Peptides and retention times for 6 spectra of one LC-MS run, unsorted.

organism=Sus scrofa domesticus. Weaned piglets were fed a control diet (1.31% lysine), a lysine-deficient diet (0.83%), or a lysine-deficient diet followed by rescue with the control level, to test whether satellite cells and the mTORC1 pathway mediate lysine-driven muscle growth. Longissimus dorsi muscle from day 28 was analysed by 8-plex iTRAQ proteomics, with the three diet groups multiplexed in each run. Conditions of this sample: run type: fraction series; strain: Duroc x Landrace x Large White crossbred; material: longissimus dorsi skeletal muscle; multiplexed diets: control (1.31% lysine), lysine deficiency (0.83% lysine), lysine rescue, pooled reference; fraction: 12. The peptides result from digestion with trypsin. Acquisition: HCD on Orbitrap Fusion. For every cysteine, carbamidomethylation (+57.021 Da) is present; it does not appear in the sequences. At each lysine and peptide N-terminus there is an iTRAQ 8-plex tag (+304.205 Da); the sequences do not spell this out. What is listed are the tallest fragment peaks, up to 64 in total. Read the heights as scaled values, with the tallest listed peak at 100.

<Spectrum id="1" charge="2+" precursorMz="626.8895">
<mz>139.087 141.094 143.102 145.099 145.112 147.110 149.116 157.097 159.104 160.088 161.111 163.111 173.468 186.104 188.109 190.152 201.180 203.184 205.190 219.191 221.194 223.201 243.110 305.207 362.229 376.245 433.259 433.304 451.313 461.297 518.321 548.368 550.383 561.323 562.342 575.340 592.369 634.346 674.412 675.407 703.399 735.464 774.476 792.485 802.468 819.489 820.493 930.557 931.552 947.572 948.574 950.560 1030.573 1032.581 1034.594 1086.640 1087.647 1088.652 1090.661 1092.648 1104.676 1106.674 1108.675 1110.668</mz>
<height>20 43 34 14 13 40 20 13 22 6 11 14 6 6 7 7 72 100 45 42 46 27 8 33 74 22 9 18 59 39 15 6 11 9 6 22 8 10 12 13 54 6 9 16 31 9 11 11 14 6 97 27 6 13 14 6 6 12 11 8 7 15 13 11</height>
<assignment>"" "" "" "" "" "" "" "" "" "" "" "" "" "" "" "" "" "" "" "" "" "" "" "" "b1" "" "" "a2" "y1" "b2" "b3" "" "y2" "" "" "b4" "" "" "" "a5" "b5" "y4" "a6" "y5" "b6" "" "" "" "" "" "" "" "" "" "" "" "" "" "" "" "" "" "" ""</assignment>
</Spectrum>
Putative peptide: GVGGQVK (confidence 0.99)
Elution time: 20.2 minutes

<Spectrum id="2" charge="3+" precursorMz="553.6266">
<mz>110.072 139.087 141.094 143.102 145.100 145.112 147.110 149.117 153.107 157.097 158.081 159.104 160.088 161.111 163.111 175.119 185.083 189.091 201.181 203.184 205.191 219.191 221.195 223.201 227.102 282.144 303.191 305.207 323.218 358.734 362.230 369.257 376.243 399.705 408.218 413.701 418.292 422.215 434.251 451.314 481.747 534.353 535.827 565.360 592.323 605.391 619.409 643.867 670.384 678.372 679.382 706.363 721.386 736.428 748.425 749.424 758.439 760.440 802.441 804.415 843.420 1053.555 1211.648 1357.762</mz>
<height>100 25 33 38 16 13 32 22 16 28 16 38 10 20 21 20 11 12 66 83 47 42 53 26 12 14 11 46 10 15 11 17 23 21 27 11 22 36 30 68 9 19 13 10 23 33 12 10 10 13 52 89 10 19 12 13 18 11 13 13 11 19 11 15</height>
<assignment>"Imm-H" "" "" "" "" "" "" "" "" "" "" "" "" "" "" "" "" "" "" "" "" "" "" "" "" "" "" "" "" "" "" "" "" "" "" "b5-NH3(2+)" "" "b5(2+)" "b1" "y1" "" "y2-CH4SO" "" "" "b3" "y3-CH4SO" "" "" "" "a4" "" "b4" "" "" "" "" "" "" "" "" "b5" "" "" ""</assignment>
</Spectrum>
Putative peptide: ETGNHFAM[Oxidation]K (confidence 0.95)
Elution time: 25.6 minutes

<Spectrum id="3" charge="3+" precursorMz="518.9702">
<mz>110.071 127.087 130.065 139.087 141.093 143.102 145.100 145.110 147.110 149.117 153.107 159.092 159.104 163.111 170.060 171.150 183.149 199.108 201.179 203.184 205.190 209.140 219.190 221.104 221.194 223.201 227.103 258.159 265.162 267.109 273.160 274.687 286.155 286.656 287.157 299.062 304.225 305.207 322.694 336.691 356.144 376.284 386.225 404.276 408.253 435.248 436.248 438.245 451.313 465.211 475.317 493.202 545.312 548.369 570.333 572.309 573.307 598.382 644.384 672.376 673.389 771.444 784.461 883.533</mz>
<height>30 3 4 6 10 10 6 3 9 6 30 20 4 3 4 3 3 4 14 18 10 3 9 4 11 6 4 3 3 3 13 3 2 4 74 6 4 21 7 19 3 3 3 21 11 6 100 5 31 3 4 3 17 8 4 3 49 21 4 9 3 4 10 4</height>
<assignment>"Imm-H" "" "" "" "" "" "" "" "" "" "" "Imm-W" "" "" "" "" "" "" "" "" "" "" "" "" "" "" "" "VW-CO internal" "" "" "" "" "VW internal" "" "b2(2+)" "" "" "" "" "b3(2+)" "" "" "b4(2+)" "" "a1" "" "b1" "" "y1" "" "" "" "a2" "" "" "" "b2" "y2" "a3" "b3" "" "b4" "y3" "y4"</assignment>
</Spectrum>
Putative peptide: MHVVWFK (confidence 0.99)
Elution time: 48.7 minutes

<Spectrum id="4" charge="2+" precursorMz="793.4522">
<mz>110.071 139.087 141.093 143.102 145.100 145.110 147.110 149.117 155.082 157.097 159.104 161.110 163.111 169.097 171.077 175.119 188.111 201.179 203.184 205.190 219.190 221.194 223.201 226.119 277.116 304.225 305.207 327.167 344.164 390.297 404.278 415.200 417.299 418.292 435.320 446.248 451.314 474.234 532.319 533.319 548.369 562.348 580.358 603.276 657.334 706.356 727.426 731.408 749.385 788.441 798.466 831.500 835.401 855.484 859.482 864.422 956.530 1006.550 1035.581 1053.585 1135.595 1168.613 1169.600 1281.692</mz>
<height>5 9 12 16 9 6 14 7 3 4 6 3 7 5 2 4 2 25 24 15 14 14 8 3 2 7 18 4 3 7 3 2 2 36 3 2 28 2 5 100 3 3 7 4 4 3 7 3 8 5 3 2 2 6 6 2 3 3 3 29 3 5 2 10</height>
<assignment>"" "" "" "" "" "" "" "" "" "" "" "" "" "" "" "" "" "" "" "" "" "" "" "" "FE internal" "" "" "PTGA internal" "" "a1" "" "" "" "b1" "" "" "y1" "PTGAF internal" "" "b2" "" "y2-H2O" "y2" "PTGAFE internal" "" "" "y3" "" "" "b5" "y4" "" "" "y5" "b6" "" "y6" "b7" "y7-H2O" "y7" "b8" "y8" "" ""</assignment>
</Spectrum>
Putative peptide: LDPTGAFEK (confidence 0.99)
Elution time: 47.5 minutes

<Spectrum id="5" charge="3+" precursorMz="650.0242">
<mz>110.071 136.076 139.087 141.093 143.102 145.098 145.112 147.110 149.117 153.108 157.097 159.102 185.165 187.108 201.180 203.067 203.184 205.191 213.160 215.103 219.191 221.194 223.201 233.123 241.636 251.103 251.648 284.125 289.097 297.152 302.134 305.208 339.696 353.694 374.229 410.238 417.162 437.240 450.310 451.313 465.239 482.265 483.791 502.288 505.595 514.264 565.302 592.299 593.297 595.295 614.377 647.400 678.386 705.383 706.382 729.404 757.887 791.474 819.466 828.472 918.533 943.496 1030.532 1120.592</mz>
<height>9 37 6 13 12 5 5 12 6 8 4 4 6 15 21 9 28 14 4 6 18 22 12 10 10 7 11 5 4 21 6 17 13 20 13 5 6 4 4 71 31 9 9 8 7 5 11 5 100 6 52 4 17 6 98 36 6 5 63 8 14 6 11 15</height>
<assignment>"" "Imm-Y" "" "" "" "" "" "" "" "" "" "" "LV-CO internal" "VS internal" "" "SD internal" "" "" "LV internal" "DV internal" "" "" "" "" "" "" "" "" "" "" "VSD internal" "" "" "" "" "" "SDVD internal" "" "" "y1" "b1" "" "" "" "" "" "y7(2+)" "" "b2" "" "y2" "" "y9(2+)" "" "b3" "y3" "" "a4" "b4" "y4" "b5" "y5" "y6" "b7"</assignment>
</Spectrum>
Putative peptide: CQILVSDVDYK (confidence 0.99)
Elution time: 51.6 minutes

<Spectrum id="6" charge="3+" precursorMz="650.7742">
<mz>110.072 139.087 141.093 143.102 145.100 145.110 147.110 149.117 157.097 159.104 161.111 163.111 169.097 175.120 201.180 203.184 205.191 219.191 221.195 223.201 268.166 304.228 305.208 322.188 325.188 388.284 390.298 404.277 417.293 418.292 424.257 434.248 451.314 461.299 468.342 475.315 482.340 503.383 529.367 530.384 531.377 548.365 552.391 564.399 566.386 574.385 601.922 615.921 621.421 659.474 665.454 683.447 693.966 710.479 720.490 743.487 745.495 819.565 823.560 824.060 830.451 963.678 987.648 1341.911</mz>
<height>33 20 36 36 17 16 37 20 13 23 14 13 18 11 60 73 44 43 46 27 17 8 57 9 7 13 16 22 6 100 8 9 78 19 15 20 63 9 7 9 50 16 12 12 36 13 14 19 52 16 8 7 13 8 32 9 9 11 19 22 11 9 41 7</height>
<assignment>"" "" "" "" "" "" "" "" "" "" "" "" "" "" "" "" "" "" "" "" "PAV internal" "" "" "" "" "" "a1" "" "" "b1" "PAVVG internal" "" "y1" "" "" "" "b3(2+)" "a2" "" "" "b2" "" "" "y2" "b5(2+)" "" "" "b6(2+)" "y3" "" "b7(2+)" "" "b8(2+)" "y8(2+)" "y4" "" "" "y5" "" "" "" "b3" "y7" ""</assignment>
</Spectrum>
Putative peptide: LLKPAVVGIK (confidence 0.99)
Elution time: 46.2 minutes